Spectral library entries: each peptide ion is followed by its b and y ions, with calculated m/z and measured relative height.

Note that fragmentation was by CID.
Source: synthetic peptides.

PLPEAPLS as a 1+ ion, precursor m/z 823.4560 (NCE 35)
316.187 130 y3
387.224 80 y4
437.239 70 b4
508.277 719 b5
605.329 50 b6
613.319 999 y6
718.413 250 b7
726.403 20 y7

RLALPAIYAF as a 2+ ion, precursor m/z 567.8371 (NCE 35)
166.086 40 y1
237.123 60 y2
368.247 20 b7 2+
400.187 110 y3
449.779 240 b8 2+
454.314 70 b4
485.298 999 b9 2+
513.271 20 y4
551.366 30 b5
622.404 20 b6
681.361 50 y6
735.488 190 b7
794.445 20 y7
898.551 120 b8
969.588 90 b9

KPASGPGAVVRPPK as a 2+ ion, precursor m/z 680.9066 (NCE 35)
226.155 30 b2
244.166 20 y2
297.192 20 b3
341.218 100 y3
384.224 30 b4
441.246 60 b5
489.298 10 y10 2+
497.319 70 y4
510.801 30 b11 2+
532.814 50 y11 2+
538.298 20 b6
559.327 30 b12 2+
568.333 80 y12 2+
595.320 20 b7
596.388 70 y5
607.854 200 b13 2+
616.859 999 y13 2+
666.357 40 b8
695.456 80 y6
765.425 40 b9
766.493 40 y7
823.515 20 y8
864.494 50 b10
920.568 180 y9
977.589 120 y10
1020.595 120 b11
1064.621 160 y11
1135.658 100 y12
1232.711 50 y13

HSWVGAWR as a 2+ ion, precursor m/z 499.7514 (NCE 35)
175.119 40 y1
225.098 450 b2
361.198 30 y2
411.178 130 b3
412.696 30 b7 2+
432.235 20 y3
489.257 220 y4
510.246 80 b4
567.267 20 b5
588.325 330 y5
638.305 30 b6
774.405 999 y6
824.384 50 b7
861.437 679 y7

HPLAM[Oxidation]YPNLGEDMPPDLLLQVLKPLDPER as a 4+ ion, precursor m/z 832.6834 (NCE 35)
401.214 30 y3
470.721 10 b8 2+
527.263 60 b9 2+
555.774 60 b10 2+
566.276 20 b5
615.028 310 y16 3+
620.295 80 b11 2+
654.388 10 y11 2+
658.708 30 y17 3+
677.808 250 b12 2+
697.050 20 y18 3+
726.378 40 y6
729.339 80 b6
740.064 20 y19 3+
743.329 210 b13 2+
759.072 30 y20 3+
767.472 20 y13 2+
791.855 30 b14 2+
796.766 30 y21 3+
824.985 30 y14 2+
867.132 60 y23 3+
873.512 100 y15 2+
897.895 10 b16 2+
900.469 10 b24 3+
922.038 999 y16 2+
938.164 20 b25 3+
940.435 80 b8
954.437 20 b17 2+
967.557 20 y8
970.498 20 y25 3+
976.506 10 b26 3+
987.558 70 y17 2+
994.177 10 y26 3+
1045.072 210 y18 2+
1051.871 10 b28 3+
1053.519 50 b9
1066.625 10 y9
1067.521 10 b19 2+
1109.593 70 y19 2+
1110.540 60 b10
1138.104 140 y20 2+
1194.684 10 y10
1354.610 10 b12
1485.650 30 b13

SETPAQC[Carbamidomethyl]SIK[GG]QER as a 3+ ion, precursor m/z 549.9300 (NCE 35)
175.119 20 y1
217.082 200 b2
304.162 10 y2
318.130 130 b3
337.683 60 y4 2+
394.225 30 y5 2+
432.220 50 y3
437.741 30 y6 2+
517.756 70 y7 2+
581.785 60 y8 2+
614.278 10 b6
617.304 60 y9 2+
665.830 889 y10 2+
674.358 70 y4
716.354 999 y11 2+
787.442 10 y5

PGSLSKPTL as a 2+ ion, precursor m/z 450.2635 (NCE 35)
155.081 245 b2
233.150 75 y2
242.114 264 b3
285.666 19 b6 2+
329.710 38 y6 2+
330.202 471 y3
334.192 38 b7 2+
355.198 377 b4
373.226 19 y7 2+
384.716 132 b8 2+
442.230 999 b5
458.297 113 y4
545.329 641 y5
570.325 320 b6
658.413 207 y6
667.377 38 b7
745.445 509 y7
768.425 94 b8
802.467 452 y8

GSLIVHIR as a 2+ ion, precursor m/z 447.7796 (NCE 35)
175.119 60 y1
258.145 190 b3
262.669 30 y4 2+
288.203 130 y2
319.211 190 y5 2+
371.229 150 b4
375.753 360 y6 2+
419.269 60 y7 2+
425.262 549 y3
470.297 50 b5
524.330 999 y4
607.356 80 b6
637.414 400 y5
720.440 70 b7
750.498 40 y6